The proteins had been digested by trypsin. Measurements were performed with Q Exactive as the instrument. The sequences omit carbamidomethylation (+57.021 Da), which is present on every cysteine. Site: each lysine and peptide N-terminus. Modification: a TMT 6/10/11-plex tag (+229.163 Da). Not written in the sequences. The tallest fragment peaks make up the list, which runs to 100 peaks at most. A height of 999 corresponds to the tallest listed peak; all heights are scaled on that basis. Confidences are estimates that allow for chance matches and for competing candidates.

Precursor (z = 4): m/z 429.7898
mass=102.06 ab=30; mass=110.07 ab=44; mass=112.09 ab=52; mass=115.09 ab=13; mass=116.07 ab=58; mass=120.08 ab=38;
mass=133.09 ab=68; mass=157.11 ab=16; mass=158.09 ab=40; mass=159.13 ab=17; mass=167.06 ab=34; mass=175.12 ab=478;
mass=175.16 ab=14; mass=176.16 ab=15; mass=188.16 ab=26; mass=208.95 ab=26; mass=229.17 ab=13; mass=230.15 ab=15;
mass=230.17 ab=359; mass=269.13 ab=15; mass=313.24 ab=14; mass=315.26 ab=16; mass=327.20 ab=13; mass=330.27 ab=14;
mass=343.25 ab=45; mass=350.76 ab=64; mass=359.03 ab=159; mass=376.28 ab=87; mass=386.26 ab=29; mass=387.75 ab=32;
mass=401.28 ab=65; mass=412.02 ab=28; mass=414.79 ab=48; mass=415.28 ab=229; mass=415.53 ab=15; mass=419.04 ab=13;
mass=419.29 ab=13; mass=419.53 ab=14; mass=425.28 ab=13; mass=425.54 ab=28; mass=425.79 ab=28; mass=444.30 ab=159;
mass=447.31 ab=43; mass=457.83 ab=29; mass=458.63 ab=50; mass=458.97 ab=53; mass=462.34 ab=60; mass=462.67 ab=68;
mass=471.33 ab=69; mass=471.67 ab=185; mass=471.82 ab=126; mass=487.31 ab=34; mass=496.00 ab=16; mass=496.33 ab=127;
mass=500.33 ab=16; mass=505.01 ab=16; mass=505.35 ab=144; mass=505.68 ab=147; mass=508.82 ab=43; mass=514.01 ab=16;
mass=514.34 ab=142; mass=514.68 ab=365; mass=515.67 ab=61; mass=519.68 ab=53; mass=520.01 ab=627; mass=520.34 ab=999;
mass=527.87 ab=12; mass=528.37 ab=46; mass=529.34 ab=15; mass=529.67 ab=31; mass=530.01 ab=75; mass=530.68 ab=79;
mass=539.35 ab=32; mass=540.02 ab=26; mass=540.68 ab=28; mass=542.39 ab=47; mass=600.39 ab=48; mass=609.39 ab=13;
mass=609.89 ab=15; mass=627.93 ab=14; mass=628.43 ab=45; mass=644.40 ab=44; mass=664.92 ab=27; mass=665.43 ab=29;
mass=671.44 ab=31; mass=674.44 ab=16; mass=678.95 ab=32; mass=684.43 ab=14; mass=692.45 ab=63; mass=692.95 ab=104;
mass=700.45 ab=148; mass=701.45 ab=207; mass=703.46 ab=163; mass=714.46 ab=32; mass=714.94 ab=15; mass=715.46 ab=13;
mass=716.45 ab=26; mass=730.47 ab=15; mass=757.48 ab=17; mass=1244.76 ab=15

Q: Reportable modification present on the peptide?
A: No, none to report.

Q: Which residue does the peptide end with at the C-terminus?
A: Arginine [R].

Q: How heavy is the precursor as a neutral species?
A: Neutral mass: 1715.130 Da; formula: (m/z − 1.00728) × 4.

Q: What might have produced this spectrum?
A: LKEILKER (confidence 99%)

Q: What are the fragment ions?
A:
175.12 y1
514.68 b7³⁺
230.17 whole tag
415.28 b3²⁺
471.67 b6³⁺
444.30 y5²⁺
471.82 b4²⁺
350.76 b2²⁺
458.97 y7³⁺ iso1
112.09 imm(R-NH3)
458.63 y7³⁺
600.39 int KEI
528.37 b5²⁺
343.25 b1
644.40 y3-NH3
508.82 y6²⁺
158.09 y1-NH3
387.75 y4²⁺
102.06 imm(E)
425.79 precursor-NH3⁴⁺ iso1
425.54 precursor-NH3⁴⁺
757.48 y4-NH3
157.11 y1-H2O
315.26 a1
425.28 precursor-H2O⁴⁺

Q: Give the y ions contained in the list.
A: y1, y4, y5, y6 and y7.

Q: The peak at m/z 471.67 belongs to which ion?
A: m/z 471.67 represents b6³⁺, namely the first 6 residues (LKEILK), charge 3+.